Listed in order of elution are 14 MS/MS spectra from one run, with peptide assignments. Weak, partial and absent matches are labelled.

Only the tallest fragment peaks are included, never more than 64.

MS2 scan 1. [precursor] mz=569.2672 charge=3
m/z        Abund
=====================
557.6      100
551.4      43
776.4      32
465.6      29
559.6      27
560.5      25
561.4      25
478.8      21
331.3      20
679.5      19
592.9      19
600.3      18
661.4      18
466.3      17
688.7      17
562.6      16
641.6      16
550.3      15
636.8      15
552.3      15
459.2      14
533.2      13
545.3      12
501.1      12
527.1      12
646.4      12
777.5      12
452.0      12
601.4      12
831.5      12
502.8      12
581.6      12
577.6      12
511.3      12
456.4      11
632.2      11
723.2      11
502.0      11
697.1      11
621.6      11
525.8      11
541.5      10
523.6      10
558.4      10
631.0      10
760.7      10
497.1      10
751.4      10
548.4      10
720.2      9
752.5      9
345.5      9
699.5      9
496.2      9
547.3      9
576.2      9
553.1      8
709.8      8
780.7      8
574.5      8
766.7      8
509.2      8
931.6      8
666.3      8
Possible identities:
  ADGN(deam)SVTQGVDTTQPSK (90%)
Precursor error: -0.3 ppm | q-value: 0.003 | Measured neutral mass: 1704.780 Da
Peak identities:
ion	m/z
y3	331.3
y6	661.4
y7	776.4
y11 2+	581.6
y12 2+	631.0
y15 2+	760.7
b6	545.3
b7	646.4
b9	831.5
y13-NH3 2+	666.3
y7 isotope	777.5

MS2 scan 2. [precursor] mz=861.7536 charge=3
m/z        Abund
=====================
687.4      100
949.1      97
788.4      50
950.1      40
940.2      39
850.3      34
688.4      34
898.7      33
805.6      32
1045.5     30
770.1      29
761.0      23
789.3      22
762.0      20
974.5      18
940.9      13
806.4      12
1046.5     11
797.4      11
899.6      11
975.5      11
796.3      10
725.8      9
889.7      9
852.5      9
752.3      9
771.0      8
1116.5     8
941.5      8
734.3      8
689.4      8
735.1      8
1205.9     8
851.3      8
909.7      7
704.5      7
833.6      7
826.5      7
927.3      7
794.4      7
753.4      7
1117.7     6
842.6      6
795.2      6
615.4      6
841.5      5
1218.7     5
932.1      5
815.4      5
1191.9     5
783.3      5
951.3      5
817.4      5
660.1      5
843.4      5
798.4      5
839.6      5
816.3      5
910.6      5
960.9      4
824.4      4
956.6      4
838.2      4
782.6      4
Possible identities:
  MAPGSSHLGAPASTTTAADATPSGSLAR (90%)
Precursor error: -0.2 ppm | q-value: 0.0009 | Measured neutral mass: 2582.239 Da
Peak identities:
ion	m/z
y7	687.4
y8	788.4
y10	974.5
y11	1045.5
y12	1116.5
b16 2+	734.3
b17 2+	770.1
b18 2+	805.6
b20 2+	898.7
b21 2+	949.1
y9-H2O	841.5
y10-H2O	956.6
b17-H2O 2+	761.0
b20-H2O 2+	889.7
b21-H2O 2+	940.2
y7 isotope	688.4
y10 isotope	975.5
y11 isotope	1046.5
y12 isotope	1117.7

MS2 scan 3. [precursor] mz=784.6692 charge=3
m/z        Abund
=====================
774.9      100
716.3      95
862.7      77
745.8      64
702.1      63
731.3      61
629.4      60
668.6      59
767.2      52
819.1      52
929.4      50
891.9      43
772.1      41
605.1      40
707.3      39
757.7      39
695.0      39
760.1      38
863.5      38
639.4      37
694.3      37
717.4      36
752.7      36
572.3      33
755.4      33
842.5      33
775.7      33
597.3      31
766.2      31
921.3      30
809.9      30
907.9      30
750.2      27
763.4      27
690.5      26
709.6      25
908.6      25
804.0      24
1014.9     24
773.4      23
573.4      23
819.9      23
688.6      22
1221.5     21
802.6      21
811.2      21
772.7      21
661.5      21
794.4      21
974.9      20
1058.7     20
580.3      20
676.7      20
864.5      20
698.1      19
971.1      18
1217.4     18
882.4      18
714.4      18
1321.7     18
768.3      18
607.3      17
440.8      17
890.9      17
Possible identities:
  DHPSSMGVYGQESGGFSGPGENR (90%)
Precursor error: -0.6 ppm | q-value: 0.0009 | Measured neutral mass: 2350.986 Da
Peak identities:
ion	m/z
y5	572.3
y6	629.4
y7	716.3
y12 2+	597.3
y13	1321.7
y13 2+	661.5
b11 2+	580.3
b13 2+	688.6
b15 2+	745.8
b16 2+	819.1
b17 2+	862.7
b18 2+	890.9
b16-H2O 2+	809.9
y7 isotope	717.4

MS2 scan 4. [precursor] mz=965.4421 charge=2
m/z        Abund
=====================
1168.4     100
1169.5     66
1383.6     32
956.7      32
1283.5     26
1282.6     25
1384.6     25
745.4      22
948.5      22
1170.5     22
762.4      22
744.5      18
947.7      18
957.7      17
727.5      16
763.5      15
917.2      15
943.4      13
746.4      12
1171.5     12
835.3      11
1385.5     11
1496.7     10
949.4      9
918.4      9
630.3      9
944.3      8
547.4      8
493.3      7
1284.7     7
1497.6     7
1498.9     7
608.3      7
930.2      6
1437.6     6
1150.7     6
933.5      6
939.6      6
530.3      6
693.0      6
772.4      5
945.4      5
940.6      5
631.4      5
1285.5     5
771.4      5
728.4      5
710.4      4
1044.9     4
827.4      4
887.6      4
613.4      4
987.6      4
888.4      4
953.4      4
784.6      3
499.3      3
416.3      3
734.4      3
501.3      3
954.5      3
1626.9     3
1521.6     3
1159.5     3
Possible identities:
  FN(deam)AVLTN(deam)PQGDYDTSTGK (90%)
Precursor error: +2.9 ppm | Measured neutral mass: 1928.870 Da
Peak identities:
ion	m/z
y5	493.3
y6	608.3
y7	771.4
y9	943.4
y11	1168.4
y12	1283.5
y13	1384.6
y13 2+	693.0
b7	762.4
b9	987.6
b11	1159.5
b13	1437.6
b4-NH3	416.3
b6-NH3	630.3
b7-H2O	744.5
b7-NH3	745.4
b14-NH3	1521.6
a7	734.4
prec-H2O 2+	956.7
b7-NH3 isotope	746.4
y9 isotope	944.3
y11 isotope	1169.5
y12 isotope	1284.7
y13 isotope	1385.5

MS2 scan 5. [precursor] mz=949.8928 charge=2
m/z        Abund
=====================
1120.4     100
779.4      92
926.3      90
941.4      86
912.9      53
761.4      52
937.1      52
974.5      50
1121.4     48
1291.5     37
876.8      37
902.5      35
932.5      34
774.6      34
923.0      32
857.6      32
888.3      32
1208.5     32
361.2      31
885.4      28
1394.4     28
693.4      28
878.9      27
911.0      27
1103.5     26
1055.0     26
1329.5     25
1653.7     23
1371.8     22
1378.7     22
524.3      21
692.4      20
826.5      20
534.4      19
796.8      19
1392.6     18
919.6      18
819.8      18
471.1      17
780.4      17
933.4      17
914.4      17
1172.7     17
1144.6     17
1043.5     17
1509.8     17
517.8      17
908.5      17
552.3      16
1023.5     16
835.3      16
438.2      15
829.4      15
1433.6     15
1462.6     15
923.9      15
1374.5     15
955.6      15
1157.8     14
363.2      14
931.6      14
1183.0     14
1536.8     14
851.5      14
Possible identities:
  GPGPEGGGGGSYFSGQGSDTGA (90%)
Precursor error: -0.2 ppm | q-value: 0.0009 | Measured neutral mass: 1897.771 Da
Peak identities:
ion	m/z
y4	363.2
y8	692.4
y9	779.4
y10	926.3
b5	438.2
b7	552.3
b13	1120.4
b16	1392.6
b18	1536.8
y15-H2O	1329.5
b7-H2O	534.4
b16-H2O	1374.5
a7	524.3
y9 isotope	780.4
b13 isotope	1121.4

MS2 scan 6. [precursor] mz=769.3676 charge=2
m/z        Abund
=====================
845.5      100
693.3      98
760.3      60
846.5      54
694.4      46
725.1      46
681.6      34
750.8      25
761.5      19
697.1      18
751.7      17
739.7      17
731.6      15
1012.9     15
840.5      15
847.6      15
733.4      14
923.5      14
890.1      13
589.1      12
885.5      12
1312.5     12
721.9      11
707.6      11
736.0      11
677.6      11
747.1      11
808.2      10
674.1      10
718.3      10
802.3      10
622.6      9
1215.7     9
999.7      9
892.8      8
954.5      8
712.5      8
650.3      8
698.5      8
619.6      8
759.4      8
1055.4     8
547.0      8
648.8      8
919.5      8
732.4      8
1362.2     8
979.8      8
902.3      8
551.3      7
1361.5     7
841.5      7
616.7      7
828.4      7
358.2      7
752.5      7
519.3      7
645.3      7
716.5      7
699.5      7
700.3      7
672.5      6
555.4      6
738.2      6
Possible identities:
  KPGAGDTAFPGTGGFSA (85%)
  none of these (15%)
Precursor error: -0.1 ppm | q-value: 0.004 | Measured neutral mass: 1536.721 Da
Peak identities:
ion	m/z
y8	693.3
y9	840.5
y15	1312.5
b8	698.5
b9	845.5
b11	999.7
b15	1361.5
b15 2+	681.6
b16 2+	725.1
b9-NH3	828.4
prec-H2O 2+	760.3
y8 isotope	694.4
y9 isotope	841.5
b9 isotope	846.5

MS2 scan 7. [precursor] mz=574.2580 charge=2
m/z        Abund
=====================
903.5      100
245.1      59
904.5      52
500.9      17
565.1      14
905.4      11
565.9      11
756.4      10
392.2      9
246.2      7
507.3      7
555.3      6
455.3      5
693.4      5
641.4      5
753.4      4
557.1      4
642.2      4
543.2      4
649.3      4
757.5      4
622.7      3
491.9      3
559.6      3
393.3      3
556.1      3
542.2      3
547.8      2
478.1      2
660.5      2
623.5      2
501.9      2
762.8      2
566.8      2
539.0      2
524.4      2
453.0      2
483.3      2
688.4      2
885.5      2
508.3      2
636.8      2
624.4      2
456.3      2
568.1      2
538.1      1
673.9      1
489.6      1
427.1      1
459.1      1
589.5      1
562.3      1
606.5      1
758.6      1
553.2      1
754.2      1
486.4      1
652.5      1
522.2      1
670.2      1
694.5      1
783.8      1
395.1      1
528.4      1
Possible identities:
  SHMVSVDFPE (99%)
Precursor error: -0.1 ppm | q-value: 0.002 | Measured neutral mass: 1146.501 Da
Peak identities:
ion	m/z
y2	245.1
y3	392.2
y4	507.3
y6	693.4
b4	455.3
b5	542.2
b6	641.4
b7	756.4
b8	903.5
b9 2+	500.9
prec-H2O 2+	565.1
y3 isotope	393.3
b4 isotope	456.3
y4 isotope	508.3
y6 isotope	694.5
b7 isotope	757.5
b8 isotope	904.5

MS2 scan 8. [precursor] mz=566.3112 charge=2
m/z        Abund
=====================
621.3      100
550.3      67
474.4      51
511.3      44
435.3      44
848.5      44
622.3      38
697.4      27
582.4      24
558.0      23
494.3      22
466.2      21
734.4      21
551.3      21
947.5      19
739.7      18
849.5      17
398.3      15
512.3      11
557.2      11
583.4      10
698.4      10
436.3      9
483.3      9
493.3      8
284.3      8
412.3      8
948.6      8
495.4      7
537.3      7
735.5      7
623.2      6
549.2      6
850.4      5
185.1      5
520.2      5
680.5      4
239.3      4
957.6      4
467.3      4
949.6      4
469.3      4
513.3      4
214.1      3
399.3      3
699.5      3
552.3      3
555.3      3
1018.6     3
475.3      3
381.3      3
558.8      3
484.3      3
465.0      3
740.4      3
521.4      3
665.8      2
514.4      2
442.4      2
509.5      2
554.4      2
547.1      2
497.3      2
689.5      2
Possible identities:
  LAVNLADPYR (99%)
Precursor error: -0.5 ppm | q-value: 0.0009 | Measured neutral mass: 1130.608 Da
Peak identities:
ion	m/z
y3	435.3
y4	550.3
y5	621.3
y6	734.4
y7	848.5
y8	947.5
y8 2+	474.4
y9	1018.6
b2	185.1
b3	284.3
b4	398.3
b5	511.3
b6	582.4
b7	697.4
b9	957.6
b4-NH3	381.3
b5-H2O	493.3
b5-NH3	494.3
a6	554.4
prec-H2O 2+	557.2
b4 isotope	399.3
y3 isotope	436.3
b5-NH3 isotope	495.4
b5 isotope	512.3
y4 isotope	551.3
b6 isotope	583.4
y5 isotope	622.3
b7 isotope	698.4
y6 isotope	735.5
y7 isotope	849.5
y8 isotope	948.6

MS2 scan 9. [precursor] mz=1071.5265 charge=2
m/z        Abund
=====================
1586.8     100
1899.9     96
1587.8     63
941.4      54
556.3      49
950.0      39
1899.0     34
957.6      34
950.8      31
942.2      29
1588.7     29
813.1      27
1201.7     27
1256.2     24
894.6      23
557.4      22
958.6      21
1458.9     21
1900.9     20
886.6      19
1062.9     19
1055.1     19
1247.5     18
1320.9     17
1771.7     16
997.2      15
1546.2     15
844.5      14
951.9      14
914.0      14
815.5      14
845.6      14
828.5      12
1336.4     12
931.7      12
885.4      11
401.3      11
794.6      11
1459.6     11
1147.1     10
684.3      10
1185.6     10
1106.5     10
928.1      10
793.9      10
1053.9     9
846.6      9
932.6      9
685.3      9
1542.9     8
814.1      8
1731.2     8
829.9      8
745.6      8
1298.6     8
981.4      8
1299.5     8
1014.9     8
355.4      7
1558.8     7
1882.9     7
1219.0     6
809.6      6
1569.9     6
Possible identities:
  RGPTGYLVLDEEQQPSQPQ (90%)
Precursor error: -0.2 ppm | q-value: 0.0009 | Measured neutral mass: 2141.038 Da
Peak identities:
ion	m/z
y5	556.3
y6	684.3
y8	941.4
y10	1185.6
y11	1298.6
b7	745.6
b8	844.5
b9	957.6
b11	1201.7
b13	1458.9
b14	1586.8
b17	1899.0
b17 2+	950.0
y3-NH3	355.4
b14-NH3	1569.9
a14	1558.8
y5 isotope	557.4
y8 isotope	942.2
b9 isotope	958.6
y11 isotope	1299.5
b14 isotope	1587.8

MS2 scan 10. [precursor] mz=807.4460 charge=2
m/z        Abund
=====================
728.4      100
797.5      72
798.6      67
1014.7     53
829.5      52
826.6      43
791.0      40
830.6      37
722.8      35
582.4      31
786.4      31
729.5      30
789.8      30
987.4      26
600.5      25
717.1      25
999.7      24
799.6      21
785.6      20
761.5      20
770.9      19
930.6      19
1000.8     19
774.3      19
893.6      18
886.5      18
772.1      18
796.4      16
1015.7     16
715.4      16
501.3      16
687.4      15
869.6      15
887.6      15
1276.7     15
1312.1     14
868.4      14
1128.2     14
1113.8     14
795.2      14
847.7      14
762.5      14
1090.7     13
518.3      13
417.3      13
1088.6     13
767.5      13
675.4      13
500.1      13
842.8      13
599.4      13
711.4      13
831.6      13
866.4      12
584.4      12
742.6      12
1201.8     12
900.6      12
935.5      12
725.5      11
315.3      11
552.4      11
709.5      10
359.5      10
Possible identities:
  SVQVSVNATPLTIER (99%)
Precursor error: -0.6 ppm | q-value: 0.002 | Measured neutral mass: 1612.877 Da
Peak identities:
ion	m/z
y3	417.3
y4	518.3
y6	728.4
y7	829.5
y8	900.6
y9	1014.7
y10	1113.8
b3	315.3
b5	501.3
b6	600.5
b8	785.6
b9	886.5
b6-H2O	582.4
b8-H2O	767.5
b9-NH3	869.6
y6 isotope	729.5
y9 isotope	1015.7

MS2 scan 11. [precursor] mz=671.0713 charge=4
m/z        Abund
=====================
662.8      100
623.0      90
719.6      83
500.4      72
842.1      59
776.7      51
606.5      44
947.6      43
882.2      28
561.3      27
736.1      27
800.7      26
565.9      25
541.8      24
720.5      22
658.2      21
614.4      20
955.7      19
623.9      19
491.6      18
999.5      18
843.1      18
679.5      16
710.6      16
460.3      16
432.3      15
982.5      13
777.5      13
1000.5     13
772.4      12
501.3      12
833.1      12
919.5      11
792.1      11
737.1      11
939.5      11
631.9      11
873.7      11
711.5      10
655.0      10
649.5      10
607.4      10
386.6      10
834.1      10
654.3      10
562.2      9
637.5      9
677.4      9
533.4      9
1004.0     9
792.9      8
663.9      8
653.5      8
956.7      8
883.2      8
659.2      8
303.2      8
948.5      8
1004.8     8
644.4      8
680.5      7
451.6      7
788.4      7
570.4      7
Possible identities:
  NKDQQSAFYEILNMPNLNEEQR (99%)
Precursor error: +0.4 ppm | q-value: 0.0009 | Measured neutral mass: 2680.256 Da
Peak identities:
ion	m/z
y2	303.2
y3	432.3
y4	561.3
y6	788.4
y8	999.5
y8 2+	500.4
y9 2+	565.9
y10 2+	623.0
y11 2+	679.5
y12 2+	736.1
y13 2+	800.7
y15 2+	955.7
b5	614.4
b7	772.4
b8	919.5
b8 2+	460.3
b9 2+	541.8
b10 2+	606.5
b11 2+	662.8
b12 2+	719.6
b13 2+	776.7
b14 2+	842.1
b16 2+	947.6
b17 2+	1004.0
y5-NH3	658.2
y4 isotope	562.2
y5-NH3 isotope	659.2
y8 isotope	1000.5

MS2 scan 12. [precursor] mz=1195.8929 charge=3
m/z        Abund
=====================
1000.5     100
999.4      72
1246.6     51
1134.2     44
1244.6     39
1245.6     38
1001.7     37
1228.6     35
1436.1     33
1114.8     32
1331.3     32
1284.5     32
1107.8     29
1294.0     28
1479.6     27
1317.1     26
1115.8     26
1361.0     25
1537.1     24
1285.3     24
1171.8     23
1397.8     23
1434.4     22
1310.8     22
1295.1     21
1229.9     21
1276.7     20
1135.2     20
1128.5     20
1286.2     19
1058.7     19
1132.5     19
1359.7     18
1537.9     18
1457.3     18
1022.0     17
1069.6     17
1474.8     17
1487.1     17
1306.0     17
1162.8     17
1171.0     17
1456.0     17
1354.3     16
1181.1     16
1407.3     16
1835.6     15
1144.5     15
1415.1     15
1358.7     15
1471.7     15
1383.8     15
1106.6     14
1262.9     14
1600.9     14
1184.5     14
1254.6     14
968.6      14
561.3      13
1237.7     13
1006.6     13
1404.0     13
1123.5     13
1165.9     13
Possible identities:
  ADAQQN(deam)KFNKDQQSAFYEILN(deam)MPNLNEEQR (20%)
  ADAQQNKFN(deam)KDQQSAFYEILN(deam)MPNLNEEQR (10%)
  ADAQ(deam)QNKFNKDQQSAFYEILN(deam)MPNLNEEQR (5%)
  ADAQQN(deam)KFNKDQQSAFYEILNMPNLN(deam)EEQR (5%)
  none of these (60%)
Measured neutral mass: 3584.657 Da
Peak identities (best match):
ion	m/z
y4	561.3
y8	999.4
y11	1358.7
y12	1471.7
y21 2+	1284.5
y23 2+	1415.1
y24 2+	1479.6
y25 2+	1537.1
y28 3+	1134.2
b19 2+	1114.8
b20 2+	1171.0
b21 2+	1228.6
b22 2+	1294.0
b9-H2O	1000.5
b10-H2O	1128.5
b11-NH3	1244.6
y26 2+ or y13	1600.9
b9-H2O isotope	1001.7

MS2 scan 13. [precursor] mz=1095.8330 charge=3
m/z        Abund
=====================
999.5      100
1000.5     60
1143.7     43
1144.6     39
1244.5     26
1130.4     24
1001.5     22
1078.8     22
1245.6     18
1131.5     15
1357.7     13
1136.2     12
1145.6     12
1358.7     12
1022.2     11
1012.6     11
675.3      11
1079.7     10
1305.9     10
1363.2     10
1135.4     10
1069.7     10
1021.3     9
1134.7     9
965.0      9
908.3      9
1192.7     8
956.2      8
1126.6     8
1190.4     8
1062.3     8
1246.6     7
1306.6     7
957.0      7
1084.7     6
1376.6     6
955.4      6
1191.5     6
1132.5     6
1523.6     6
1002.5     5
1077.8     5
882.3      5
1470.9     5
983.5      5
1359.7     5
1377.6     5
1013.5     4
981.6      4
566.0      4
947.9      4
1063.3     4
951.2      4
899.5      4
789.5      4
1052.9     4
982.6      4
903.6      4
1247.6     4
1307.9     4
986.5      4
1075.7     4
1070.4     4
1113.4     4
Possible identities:
  ADN(deam)N(deam)FNKEQQNAFYEILNMPNLNEEQR (15%)
  ADN(deam)NFNKEQQN(deam)AFYEILNMPNLNEEQR (10%)
  ADN(deam)NFN(deam)KEQQNAFYEILNMPNLNEEQR (10%)
  ADNN(deam)FNKEQQN(deam)AFYEILNMPNLNEEQR (10%)
  none of these (55%)
Measured neutral mass: 3284.477 Da
Peak identities (best match):
ion	m/z
y5	675.3
y8	999.5
y9	1130.4
y9 2+	566.0
y10	1244.5
y11	1357.7
y12	1470.9
b12	1376.6
b13	1523.6
b16 2+	965.0
b17 2+	1021.3
b18 2+	1078.8
b19 2+	1143.7
b20 2+	1192.7
b23 2+	1363.2
y8-H2O	981.6
b17-H2O 2+	1012.6
b18-H2O 2+	1069.7
b15 2+ or y22 3+	908.3
b19-H2O 2+ or b19-NH3 2+	1135.4
y8 isotope	1000.5
y9 isotope	1131.5
y10 isotope	1245.6
y11 isotope	1358.7
b12 isotope	1377.6

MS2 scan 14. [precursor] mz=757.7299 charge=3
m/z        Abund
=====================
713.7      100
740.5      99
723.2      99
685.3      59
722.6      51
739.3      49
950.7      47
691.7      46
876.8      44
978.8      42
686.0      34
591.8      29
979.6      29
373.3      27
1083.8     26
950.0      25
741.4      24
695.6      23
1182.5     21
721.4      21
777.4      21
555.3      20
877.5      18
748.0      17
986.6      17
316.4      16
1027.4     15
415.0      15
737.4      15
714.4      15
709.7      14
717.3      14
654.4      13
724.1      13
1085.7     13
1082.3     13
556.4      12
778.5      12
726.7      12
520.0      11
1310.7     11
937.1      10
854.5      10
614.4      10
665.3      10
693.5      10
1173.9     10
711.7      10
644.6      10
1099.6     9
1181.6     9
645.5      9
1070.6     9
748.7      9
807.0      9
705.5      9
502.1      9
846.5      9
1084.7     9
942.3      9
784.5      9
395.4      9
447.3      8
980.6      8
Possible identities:
  GLIDGVVEADLVEALQEFGPIS (90%)
Precursor error: -0.1 ppm | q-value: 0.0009 | Measured neutral mass: 2270.168 Da
Peak identities:
ion	m/z
y3	316.4
y4	373.3
y7	777.4
b6	555.3
b7	654.4
b9	854.5
b12	1181.6
b13	1310.7
b14 2+	691.7
b15 2+	748.0
b17 2+	876.8
b18 2+	950.0
b19 2+	978.8
b20 2+	1027.4
b21 2+	1083.8
y7 isotope	778.5

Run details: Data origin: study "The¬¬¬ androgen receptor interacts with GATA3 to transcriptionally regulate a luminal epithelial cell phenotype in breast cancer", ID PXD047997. organism=Homo sapiens. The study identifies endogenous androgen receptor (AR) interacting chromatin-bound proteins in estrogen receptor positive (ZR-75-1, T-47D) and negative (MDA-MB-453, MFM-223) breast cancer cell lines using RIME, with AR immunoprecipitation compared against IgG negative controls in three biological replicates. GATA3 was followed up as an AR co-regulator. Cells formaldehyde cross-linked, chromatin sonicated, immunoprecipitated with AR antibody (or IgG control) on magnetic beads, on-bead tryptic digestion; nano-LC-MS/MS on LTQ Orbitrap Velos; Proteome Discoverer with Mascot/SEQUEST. Conditions of this sample: material: breast cancer cell line chromatin; extract: chromatin immunoprecipitation (RIME). The proteins underwent trypsin digestion. The fragmentation method was CID, and the measurements were made on LTQ Orbitrap Velos. Fragment masses are of low resolution, good to about 0.5 m/z.